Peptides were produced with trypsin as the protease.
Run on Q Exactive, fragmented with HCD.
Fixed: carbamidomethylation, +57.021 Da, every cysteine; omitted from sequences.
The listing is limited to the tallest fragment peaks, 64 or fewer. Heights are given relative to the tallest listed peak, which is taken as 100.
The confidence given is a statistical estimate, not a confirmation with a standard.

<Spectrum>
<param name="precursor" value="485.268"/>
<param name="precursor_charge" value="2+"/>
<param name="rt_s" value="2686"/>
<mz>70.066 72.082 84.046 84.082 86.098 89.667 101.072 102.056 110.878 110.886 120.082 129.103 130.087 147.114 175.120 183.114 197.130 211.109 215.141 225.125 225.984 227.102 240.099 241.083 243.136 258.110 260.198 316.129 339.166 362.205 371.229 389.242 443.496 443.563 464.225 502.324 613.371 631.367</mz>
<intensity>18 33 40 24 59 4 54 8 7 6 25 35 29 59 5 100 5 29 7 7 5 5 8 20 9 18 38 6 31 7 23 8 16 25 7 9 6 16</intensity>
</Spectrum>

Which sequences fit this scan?
1. [-17.0265]-QVQELELK	firm

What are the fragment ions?
183.114 is a2, 147.114 is y1, 86.098 is imm L/I, 101.072 is imm Q, 84.046 is a1, 260.198 is y2, 129.103 is y1-18, 72.082 is imm V, 339.166 is b3, 130.087 is y1-17, 211.109 is b2, 84.082 is imm K-17, 371.229 is y3-18, 258.110 is int. QE, 631.367 is y5, 243.136 is int. EL, 502.324 is y4, 240.099 is int. QE-18, 102.056 is imm E, 389.242 is y3, 215.141 is int. EL-28, 225.125 is int. EL-18

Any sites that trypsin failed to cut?
The peptide contains none.

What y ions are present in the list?
y1, y2, y3, y4 and y5.

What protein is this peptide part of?
Carboxyl-terminal PDZ ligand of neuronal nitric oxide synthase protein (NOS1AP, O75052), residues 355 to 362.